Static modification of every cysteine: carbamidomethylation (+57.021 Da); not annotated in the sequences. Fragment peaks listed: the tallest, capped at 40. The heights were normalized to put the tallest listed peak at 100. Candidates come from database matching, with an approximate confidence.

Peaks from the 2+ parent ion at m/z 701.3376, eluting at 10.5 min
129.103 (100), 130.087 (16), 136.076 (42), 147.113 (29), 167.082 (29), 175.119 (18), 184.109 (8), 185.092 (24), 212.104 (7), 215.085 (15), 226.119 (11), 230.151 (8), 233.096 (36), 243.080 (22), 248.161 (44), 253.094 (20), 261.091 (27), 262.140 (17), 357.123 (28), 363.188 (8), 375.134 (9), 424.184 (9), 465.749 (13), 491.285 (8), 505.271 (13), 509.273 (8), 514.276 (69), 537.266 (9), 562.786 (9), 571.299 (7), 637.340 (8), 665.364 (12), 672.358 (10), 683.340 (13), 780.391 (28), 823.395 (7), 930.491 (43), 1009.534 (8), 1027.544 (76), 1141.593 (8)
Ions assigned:
129.103 y1-H2O
130.087 y1-NH3
147.113 y1
184.109 internal NP-CO
212.104 internal NP
230.151 y2-H2O
233.096 a2
243.080 b2-H2O
248.161 y2
261.091 b2
357.123 b3-H2O
363.188 y3
375.134 b3
424.184 internal NPPD
465.749 y8++
491.285 y4
505.271 y9-H2O++
514.276 y9++
537.266 internal PPDNI
562.786 y10-NH3++
571.299 y10++
665.364 internal PPDNIK
683.340 internal PDNIKD
930.491 y8
1009.534 y9-H2O
1027.544 y9
1141.593 y10
Plausible peptides: {"EMNPPDNIKDTK": "secure, 99%"}
Modifications: none; Chemical formula: C58H96N16O22S; Mass error: +0.0 ppm; Intensity explained: 73%; Bonds covered: 7 of 11; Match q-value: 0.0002; Protein match: Interleukin-18 (IL18, Q14116); Location: 121-132; Order taken from the database: E1-M2, P5-I8

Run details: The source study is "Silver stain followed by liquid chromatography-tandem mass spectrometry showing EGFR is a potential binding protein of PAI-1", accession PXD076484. Species sampled: Homo sapiens. Experimental condition: strain: Panc-1; material: pancreatic ductal adenocarcinoma cells; treatment: pull-down with bait Flag-PAI-1; extract: anti-Flag immunoprecipitate. Cleaved with trypsin. Spectra from Q Exactive Plus, fragmentation method HCD.